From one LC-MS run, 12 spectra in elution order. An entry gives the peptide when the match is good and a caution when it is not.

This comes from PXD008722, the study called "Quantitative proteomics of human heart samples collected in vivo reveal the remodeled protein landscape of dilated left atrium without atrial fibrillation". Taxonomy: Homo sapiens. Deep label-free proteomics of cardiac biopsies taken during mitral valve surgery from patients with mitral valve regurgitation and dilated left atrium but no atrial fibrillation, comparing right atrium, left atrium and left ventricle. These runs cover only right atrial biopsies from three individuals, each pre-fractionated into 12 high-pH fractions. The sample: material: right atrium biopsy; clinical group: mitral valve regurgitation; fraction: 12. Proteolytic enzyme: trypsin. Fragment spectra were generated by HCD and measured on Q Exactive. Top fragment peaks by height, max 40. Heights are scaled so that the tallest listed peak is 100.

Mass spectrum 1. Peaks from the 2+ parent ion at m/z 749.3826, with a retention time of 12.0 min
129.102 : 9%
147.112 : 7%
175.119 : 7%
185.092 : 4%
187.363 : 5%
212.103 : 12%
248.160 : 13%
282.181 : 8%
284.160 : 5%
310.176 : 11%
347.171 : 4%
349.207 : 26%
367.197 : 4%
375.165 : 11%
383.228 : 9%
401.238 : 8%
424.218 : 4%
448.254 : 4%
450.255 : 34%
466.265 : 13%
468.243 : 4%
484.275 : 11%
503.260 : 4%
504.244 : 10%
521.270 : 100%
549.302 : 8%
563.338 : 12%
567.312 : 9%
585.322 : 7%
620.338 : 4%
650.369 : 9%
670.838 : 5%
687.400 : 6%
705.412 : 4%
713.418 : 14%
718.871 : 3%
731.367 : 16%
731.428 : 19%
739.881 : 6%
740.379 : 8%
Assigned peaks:
m/z 147.11: y(1) +K
m/z 129.10: y(1)-H2O
m/z 284.16: b(3)-NH3
m/z 424.22: b(9)-NH3²⁺
m/z 739.88: p-H2O²⁺
m/z 740.38: p-NH3²⁺
Top candidate: AKTSGKFSGEELDK picked at isotope +1
Reliability: 0.50
Alternative assignments: FPWGPRAHAETTK 0.05; none of these 0.45
Another sequence also explains some of the peaks.
Precursor neutral mass: 1496.751 Da (M+1 peak)

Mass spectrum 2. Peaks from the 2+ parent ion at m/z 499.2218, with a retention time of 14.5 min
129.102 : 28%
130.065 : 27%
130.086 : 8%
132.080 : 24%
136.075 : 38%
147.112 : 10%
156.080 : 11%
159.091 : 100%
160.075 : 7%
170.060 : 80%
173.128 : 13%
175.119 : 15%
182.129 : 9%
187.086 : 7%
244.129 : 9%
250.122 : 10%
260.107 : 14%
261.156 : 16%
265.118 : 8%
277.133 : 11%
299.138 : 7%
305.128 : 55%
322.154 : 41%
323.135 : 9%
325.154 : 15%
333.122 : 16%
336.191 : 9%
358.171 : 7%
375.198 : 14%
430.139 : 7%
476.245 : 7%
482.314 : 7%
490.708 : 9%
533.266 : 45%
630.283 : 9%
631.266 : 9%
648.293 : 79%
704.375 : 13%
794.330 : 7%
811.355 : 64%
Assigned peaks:
m/z 147.11: y(1) +K
m/z 261.16: y(2) +N
m/z 375.20: y(3) +N
m/z 476.25: y(4) +T
m/z 533.27: y(5) +G
m/z 648.29: y(6) +N[+0.9840]
m/z 811.36: y(7) +Y
m/z 129.10: y(1)-H2O
m/z 130.09: y(1)-NH3
m/z 244.13: y(2)-NH3
m/z 358.17: y(3)-NH3
m/z 630.28: y(6)-H2O
m/z 631.27: y(6)-NH3
m/z 794.33: y(7)-NH3
m/z 322.15: a(2)
m/z 490.71: p-NH3²⁺
m/z 136.08: imm. Y
m/z 159.09: imm. W
Top candidate: WYN[+0.9840]GTNNK
Reliability: 0.99
Formula: C44H60N12O15; Calculated mass: 996.4301 Da; Precursor neutral mass: 996.429 Da; Residues whose order the peaks leave open: none

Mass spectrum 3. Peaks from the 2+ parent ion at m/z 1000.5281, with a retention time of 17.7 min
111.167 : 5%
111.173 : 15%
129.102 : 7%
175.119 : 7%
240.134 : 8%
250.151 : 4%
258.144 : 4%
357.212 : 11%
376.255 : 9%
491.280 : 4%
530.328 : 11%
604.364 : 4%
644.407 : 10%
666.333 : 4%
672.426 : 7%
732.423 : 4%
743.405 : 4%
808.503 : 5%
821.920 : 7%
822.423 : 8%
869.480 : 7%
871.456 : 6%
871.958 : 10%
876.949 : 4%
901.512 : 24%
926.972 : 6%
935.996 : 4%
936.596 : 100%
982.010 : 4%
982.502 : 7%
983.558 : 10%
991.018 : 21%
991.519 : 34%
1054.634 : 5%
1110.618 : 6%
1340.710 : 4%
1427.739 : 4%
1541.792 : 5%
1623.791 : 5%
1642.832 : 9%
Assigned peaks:
m/z 376.26: y(3) +KTK
m/z 491.28: y(4) +D
m/z 604.36: y(5) +L
m/z 732.42: y(6) +Q
m/z 869.48: y(7) +H
m/z 1110.62: y(9) +LQ
m/z 1340.71: y(11) +TE
m/z 1427.74: y(12) +S
m/z 1541.79: y(13) +N
m/z 1642.83: y(14) +T
m/z 821.92: y(14)²⁺
m/z 871.46: y(15)²⁺ +V
m/z 258.14: b(2) +EK
m/z 357.21: b(3) +V
m/z 1623.79: b(14)
m/z 926.97: b(16)²⁺ +KT
m/z 129.10: y(1)-H2O
m/z 240.13: b(2)-H2O
m/z 991.02: p-H2O²⁺
m/z 822.42: y(14)²⁺ 13C
m/z 871.96: y(15)²⁺ 13C
m/z 991.52: p-H2O²⁺ 13C
Top candidate: EKVTNSTELQHQLDKTK picked at isotope +1
Reliability: 0.99
Formula: C84H143N25O31; Calculated mass: 1998.0382 Da; Precursor neutral mass: 1999.042 Da (M+1 peak); Residues whose order the peaks leave open: E1-K2, T7-E8, L9-Q10, K15-T16

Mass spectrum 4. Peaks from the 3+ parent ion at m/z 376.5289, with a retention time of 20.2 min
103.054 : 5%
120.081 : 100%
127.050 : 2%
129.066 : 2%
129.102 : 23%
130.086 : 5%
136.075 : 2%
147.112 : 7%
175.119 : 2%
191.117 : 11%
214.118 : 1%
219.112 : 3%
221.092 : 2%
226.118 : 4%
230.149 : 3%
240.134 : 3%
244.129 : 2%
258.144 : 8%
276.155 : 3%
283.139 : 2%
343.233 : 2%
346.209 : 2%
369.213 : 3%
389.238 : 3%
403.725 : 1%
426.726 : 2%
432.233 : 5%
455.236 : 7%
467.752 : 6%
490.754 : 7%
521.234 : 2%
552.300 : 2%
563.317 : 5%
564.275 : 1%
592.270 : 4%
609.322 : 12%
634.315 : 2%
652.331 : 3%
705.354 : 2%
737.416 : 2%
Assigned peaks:
m/z 147.11: y(1) +K
m/z 276.16: y(2) +T[+27.9949]
m/z 389.24: y(3) +L
m/z 552.30: y(4) +Y
m/z 609.32: y(5) +G
m/z 737.42: y(6) +K
m/z 369.21: y(6)²⁺
m/z 426.73: y(7)²⁺ +D
m/z 455.24: y(8)²⁺ +G
m/z 490.75: y(9)²⁺ +A
m/z 219.11: b(2) +FA
m/z 129.10: y(1)-H2O
m/z 130.09: y(1)-NH3
m/z 258.14: y(2)-H2O
m/z 191.12: a(2)
m/z 129.07: AG internal
m/z 221.09: GY internal
m/z 244.13: DK internal
m/z 120.08: imm. F
m/z 136.08: imm. Y
Top candidate: FAGDKGYLT[+27.9949]K
Reliability: 0.90
Formula: C52H78N12O16; Calculated mass: 1126.5659 Da; Precursor neutral mass: 1126.565 Da; Residues whose order the peaks leave open: none

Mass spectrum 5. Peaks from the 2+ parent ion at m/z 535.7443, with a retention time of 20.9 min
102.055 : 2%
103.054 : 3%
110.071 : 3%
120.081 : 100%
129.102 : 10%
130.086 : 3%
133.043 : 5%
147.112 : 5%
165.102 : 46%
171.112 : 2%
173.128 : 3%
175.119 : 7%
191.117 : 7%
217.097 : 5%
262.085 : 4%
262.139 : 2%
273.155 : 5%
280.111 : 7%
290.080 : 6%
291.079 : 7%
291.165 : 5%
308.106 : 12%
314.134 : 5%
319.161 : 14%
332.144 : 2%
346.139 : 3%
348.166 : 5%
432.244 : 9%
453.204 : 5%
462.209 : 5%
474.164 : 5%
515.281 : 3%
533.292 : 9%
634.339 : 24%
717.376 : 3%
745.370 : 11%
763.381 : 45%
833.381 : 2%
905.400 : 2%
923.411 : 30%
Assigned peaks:
m/z 147.11: y(1) +K
m/z 262.14: y(2) +S[+27.9949]
m/z 319.16: y(3) +G
m/z 432.24: y(4) +I
m/z 533.29: y(5) +T
m/z 634.34: y(6) +T
m/z 763.38: y(7) +E
m/z 923.41: y(8) +C[+57.0215]
m/z 462.21: y(8)²⁺
m/z 308.11: b(2) +FC[+57.0215]
m/z 129.10: y(1)-H2O
m/z 130.09: y(1)-NH3
m/z 515.28: y(5)-H2O
m/z 745.37: y(7)-H2O
m/z 905.40: y(8)-H2O
m/z 453.20: y(8)-H2O²⁺
m/z 280.11: a(2)
m/z 171.11: IG internal
m/z 262.09: C[+57.0215]E-CO internal
m/z 290.08: C[+57.0215]E internal
m/z 314.13: ETT-H2O internal
m/z 332.14: ETT internal
m/z 102.06: imm. E
m/z 120.08: imm. F
m/z 133.04: imm. C(cam)
Top candidate: FC[+57.0215]ETTIGS[+27.9949]K
Reliability: 0.90
Formula: C45H71N11O17S; Calculated mass: 1069.4750 Da; Precursor neutral mass: 1069.474 Da; Residues whose order the peaks leave open: none

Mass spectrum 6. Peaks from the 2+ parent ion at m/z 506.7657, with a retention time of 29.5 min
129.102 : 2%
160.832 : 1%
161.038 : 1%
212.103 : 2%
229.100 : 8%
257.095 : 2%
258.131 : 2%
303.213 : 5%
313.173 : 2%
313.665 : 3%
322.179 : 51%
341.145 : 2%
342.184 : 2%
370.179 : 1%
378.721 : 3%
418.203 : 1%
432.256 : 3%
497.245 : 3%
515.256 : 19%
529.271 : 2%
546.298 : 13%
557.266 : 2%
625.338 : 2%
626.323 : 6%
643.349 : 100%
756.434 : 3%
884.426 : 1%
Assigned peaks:
m/z 303.21: y(2) +RK
m/z 432.26: y(3) +E
m/z 546.30: y(4) +N
m/z 643.35: y(5) +P
m/z 322.18: y(5)²⁺
m/z 756.43: y(6) +I
m/z 378.72: y(6)²⁺
m/z 257.10: b(2) +C[+39.9949]I
m/z 370.18: b(3) +I
m/z 129.10: y(1)-H2O
m/z 529.27: y(4)-NH3
m/z 625.34: y(5)-H2O
m/z 626.32: y(5)-NH3
m/z 313.17: y(5)-H2O²⁺
m/z 313.67: y(5)-NH3²⁺
m/z 229.10: a(2)
m/z 342.18: a(3)
m/z 212.10: PN internal
m/z 341.15: PNE internal
m/z 497.25: PNER internal
Top candidate: C[+39.9949]IIPNERK
Reliability: 0.75
Alternative assignments: none of these 0.25
Precursor neutral mass: 1011.517 Da

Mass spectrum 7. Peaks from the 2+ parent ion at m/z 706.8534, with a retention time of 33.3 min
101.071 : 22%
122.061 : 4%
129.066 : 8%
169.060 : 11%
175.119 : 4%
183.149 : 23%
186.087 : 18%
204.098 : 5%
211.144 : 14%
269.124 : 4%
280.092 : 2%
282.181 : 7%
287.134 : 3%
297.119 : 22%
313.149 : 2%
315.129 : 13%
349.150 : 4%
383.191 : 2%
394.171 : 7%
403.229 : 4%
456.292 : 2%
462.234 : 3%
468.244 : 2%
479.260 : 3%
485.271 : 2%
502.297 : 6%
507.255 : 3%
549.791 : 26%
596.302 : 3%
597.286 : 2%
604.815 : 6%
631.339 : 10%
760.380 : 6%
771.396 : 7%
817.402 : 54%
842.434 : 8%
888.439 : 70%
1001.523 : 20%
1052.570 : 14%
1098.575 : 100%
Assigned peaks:
m/z 175.12: y(1) +R
m/z 403.23: y(3) +S[+27.9949]I
m/z 502.30: y(4) +V
m/z 631.34: y(5) +E
m/z 760.38: y(6) +E
m/z 817.40: y(7) +G
m/z 888.44: y(8) +A
m/z 1001.52: y(9) +L
m/z 1098.58: y(10) +P
m/z 549.79: y(10)²⁺
m/z 315.13: b(3) +EGQ
m/z 596.30: b(6) +PLA
m/z 485.27: y(4)-NH3
m/z 604.82: y(11)-H2O²⁺
m/z 169.06: b(2)-H2O
m/z 297.12: b(3)-H2O
m/z 394.17: b(4)-H2O
m/z 507.26: b(5)-H2O
m/z 287.13: a(3)
m/z 129.07: AG internal
m/z 183.15: PL-CO internal
m/z 186.09: GQ internal
m/z 211.14: PL internal
m/z 282.18: PLA internal
m/z 468.24: PLAGE internal
m/z 597.29: PLAGEE internal
m/z 101.07: imm. Q
Top candidate: EGQPLAGEEVS[+27.9949]IR
Reliability: 0.90
Formula: C59H97N17O23; Calculated mass: 1411.6943 Da; Precursor neutral mass: 1411.692 Da; Residues whose order the peaks leave open: E1-Q3, S11-I12

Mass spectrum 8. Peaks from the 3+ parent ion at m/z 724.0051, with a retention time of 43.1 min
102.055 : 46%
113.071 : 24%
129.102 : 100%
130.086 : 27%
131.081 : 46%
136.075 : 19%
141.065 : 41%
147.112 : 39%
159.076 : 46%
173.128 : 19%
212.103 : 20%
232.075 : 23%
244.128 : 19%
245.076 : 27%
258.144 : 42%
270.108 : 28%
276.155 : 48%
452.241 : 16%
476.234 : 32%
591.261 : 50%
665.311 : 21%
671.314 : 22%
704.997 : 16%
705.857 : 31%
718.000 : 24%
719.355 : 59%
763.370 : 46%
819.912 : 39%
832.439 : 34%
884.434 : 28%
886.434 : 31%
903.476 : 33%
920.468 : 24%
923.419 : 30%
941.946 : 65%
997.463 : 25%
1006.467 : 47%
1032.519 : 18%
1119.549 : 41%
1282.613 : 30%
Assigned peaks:
m/z 147.11: y(1) +K
m/z 276.16: y(2) +E
m/z 476.23: y(4) +AQ[+0.9840]
m/z 591.26: y(5) +D
m/z 719.36: y(6) +K
m/z 832.44: y(7) +L
m/z 903.48: y(8) +A
m/z 452.24: y(8)²⁺
m/z 1032.52: y(9) +E
m/z 1119.55: y(10) +S
m/z 1282.61: y(11) +Y
m/z 705.86: y(12)²⁺ +K
m/z 763.37: y(13)²⁺ +D
m/z 819.91: y(14)²⁺ +L
m/z 884.43: y(15)²⁺ +E
m/z 941.95: y(16)²⁺ +D
m/z 1006.47: y(17)²⁺ +E
m/z 671.31: y(17)³⁺
m/z 705.00: y(18)³⁺ +T
m/z 159.08: b(2) +GT
m/z 129.10: y(1)-H2O
m/z 130.09: y(1)-NH3
m/z 258.14: y(2)-H2O
m/z 997.46: y(17)-H2O²⁺
m/z 141.07: b(2)-H2O
m/z 270.11: b(3)-H2O
m/z 131.08: a(2)
m/z 718.00: p-H2O³⁺
m/z 244.13: DK internal
m/z 245.08: ED internal
m/z 102.06: imm. E
m/z 136.08: imm. Y
Top candidate: GTEDELDKYSEALKDAQ[+0.9840]EK
Reliability: 0.98
Formula: C91H144N22O39; Calculated mass: 2168.9961 Da; Precursor neutral mass: 2168.993 Da; Residues whose order the peaks leave open: A16-Q17

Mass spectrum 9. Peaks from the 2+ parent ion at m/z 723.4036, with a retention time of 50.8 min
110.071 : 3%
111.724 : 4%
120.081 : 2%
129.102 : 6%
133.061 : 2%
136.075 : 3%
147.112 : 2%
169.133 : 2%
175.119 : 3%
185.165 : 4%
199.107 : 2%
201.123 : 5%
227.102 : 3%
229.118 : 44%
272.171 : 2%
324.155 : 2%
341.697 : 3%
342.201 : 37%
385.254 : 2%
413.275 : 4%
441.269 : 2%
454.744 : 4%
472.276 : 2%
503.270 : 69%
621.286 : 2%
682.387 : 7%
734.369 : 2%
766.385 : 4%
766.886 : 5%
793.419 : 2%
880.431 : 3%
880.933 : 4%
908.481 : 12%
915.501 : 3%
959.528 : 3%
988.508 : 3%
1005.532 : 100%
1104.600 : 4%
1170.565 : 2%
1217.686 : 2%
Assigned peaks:
m/z 175.12: y(1) +R
m/z 272.17: y(2) +P
m/z 385.25: y(3) +I
m/z 682.39: y(6) +PAE
m/z 341.70: y(6)²⁺
m/z 908.48: y(8) +PT[+27.9949]
m/z 454.74: y(8)²⁺
m/z 1005.53: y(9) +P
m/z 503.27: y(9)²⁺
m/z 1104.60: y(10) +V
m/z 1217.69: y(11) +L
m/z 229.12: b(2) +VE
m/z 342.20: b(3) +L
m/z 441.27: b(4) +V
m/z 793.42: y(7)-H2O
m/z 988.51: y(9)-NH3
m/z 201.12: a(2)
m/z 413.28: a(4)
m/z 199.11: PT[+27.9949]-CO internal
m/z 227.10: PT[+27.9949] internal
m/z 324.16: PPT[+27.9949] internal
m/z 621.29: PPT[+27.9949]PAE internal
Top candidate: VELVPPT[+27.9949]PAEIPR
Reliability: 0.90
Formula: C66H108N16O20; Calculated mass: 1444.7926 Da; Precursor neutral mass: 1444.793 Da; Residues whose order the peaks leave open: V1-E2, P6-T7, P8-E10

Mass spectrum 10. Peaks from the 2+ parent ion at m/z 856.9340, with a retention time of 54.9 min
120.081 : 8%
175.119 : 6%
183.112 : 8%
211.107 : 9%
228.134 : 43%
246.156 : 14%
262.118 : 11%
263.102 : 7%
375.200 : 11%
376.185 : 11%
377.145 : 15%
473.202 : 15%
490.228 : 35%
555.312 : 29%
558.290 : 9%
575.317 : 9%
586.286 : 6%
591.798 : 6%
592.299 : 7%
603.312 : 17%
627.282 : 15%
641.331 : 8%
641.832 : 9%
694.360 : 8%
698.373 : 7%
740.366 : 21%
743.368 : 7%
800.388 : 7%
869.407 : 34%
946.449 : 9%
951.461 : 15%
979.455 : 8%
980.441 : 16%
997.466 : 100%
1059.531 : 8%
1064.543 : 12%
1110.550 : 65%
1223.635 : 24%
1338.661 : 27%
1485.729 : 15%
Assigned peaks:
m/z 175.12: y(1) +R
m/z 246.16: y(2) +A
m/z 627.28: y(5) +S[+27.9949]HE
m/z 740.37: y(6) +L
m/z 869.41: y(7) +E
m/z 997.47: y(8) +Q
m/z 1110.55: y(9) +I
m/z 1223.64: y(10) +L
m/z 1485.73: y(12) +FD
m/z 743.37: y(12)²⁺
m/z 800.39: y(13)²⁺ +N
m/z 228.13: b(2) +LN
m/z 375.20: b(3) +F
m/z 490.23: b(4) +D
m/z 603.31: b(5) +L
m/z 1338.66: b(11)
m/z 979.46: y(8)-H2O
m/z 980.44: y(8)-NH3
m/z 211.11: b(2)-NH3
m/z 473.20: b(4)-NH3
m/z 586.29: b(5)-NH3
m/z 575.32: a(5)
m/z 262.12: NF internal
m/z 263.10: FD internal
m/z 376.19: FDL internal
m/z 377.15: NFD internal
m/z 120.08: imm. F
Top candidate: LNFDLIQELS[+27.9949]HEAR
Reliability: 0.85
Alternative assignments: none of these 0.15
Formula: C75H117N21O25; Calculated mass: 1711.8529 Da; Precursor neutral mass: 1711.853 Da; Residues whose order the peaks leave open: S10-H11

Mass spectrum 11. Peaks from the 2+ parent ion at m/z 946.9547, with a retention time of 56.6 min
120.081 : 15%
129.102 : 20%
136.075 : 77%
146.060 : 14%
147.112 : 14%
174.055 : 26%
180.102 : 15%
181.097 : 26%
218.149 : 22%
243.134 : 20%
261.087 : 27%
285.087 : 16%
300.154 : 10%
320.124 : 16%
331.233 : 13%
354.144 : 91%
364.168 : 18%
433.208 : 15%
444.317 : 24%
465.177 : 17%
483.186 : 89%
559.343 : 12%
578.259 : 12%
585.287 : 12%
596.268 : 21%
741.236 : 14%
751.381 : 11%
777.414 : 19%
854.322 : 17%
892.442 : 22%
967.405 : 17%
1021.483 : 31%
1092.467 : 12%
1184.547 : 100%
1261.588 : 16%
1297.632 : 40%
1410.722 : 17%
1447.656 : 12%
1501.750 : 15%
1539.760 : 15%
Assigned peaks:
m/z 147.11: y(1) +K
m/z 218.15: y(2) +A
m/z 331.23: y(3) +I
m/z 444.32: y(4) +L
m/z 559.34: y(5) +D
m/z 777.41: y(7) +SM
m/z 892.44: y(8) +D
m/z 1021.48: y(9) +E
m/z 1184.55: y(10) +Y
m/z 1297.63: y(11) +I
m/z 1410.72: y(12) +L
m/z 1539.76: y(13) +E
m/z 354.14: b(2) +YW[+3.9949]
m/z 483.19: b(3) +E
m/z 596.27: b(4) +L
m/z 129.10: y(1)-H2O
m/z 465.18: b(3)-H2O
m/z 578.26: b(4)-H2O
m/z 243.13: EL internal
m/z 320.12: W[+3.9949]E internal
m/z 433.21: W[+3.9949]EL internal
m/z 136.08: imm. Y
Top candidate: YW[+3.9949]ELIYEDSMDLIAK
Reliability: 0.90
Formula: C87H129N17O28S; Calculated mass: 1891.8914 Da; Precursor neutral mass: 1891.895 Da; Residues whose order the peaks leave open: Y1-W2, S9-M10

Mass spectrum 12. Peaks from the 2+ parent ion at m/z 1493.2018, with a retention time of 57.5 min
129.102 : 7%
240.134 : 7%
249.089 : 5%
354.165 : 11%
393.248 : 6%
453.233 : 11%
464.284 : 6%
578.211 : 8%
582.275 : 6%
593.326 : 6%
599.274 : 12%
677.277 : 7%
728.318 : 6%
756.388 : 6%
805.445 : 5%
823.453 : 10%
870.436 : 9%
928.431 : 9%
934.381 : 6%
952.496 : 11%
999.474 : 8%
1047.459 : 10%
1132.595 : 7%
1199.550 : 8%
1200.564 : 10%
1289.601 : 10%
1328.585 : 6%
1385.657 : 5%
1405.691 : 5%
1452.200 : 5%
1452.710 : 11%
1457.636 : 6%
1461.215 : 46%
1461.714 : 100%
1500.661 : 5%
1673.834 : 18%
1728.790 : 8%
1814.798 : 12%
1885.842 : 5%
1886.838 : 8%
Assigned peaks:
m/z 599.27: y(5)
m/z 728.32: y(6) +E
m/z 928.43: y(8) +SL
m/z 999.47: y(9) +A
m/z 1199.55: y(11) +AE
m/z 1328.59: y(12) +E
m/z 1457.64: y(13) +E
m/z 129.10: y(1)-H2O
m/z 1200.56: y(11) 13C
Top candidate: QVEQEKC[+57.0215]ELQAALEEAEASLEHEEGK picked at isotope +1
Reliability: 0.45
Alternative assignments: QVEQEKC[+57.0215]EIQAALEEAEASLEHEEGK picked at isotope +1 0.45
The sequence fits with Ile and with Leu.
Precursor neutral mass: 2984.389 Da (M+1 peak)